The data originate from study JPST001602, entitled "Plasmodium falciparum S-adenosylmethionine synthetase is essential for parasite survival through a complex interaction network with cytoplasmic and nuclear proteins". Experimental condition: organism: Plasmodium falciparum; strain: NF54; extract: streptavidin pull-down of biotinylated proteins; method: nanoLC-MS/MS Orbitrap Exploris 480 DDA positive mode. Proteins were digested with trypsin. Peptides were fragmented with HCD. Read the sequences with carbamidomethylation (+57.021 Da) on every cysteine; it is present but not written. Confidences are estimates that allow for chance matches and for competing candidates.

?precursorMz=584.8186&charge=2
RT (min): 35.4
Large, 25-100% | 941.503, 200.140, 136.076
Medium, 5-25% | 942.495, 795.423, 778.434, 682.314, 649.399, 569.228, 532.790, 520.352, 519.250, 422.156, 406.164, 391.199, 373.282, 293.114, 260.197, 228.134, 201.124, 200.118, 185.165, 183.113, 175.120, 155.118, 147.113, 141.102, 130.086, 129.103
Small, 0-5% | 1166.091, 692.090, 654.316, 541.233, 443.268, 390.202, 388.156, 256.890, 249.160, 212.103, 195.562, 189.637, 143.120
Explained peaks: y1 = 147.113, y2 = 260.197, y3 = 373.282, y4 = 520.352, y5 = 649.399, y6 = 778.434, y7 = 941.503, b2 = 228.134, b3 = 391.199, y1-H2O = 129.103, y1-NH3 = 130.086, a2 = 200.140, internal-YE = 293.114, internal-EFL = 390.202, internal-EEF = 406.164, internal-YEE = 422.156, internal-EEFL = 519.250, internal-YEEF = 569.228, imm(Y) = 136.076
Potential peptides:
- NLYEEFLIK: 0.99
Formula: C56H85N11O16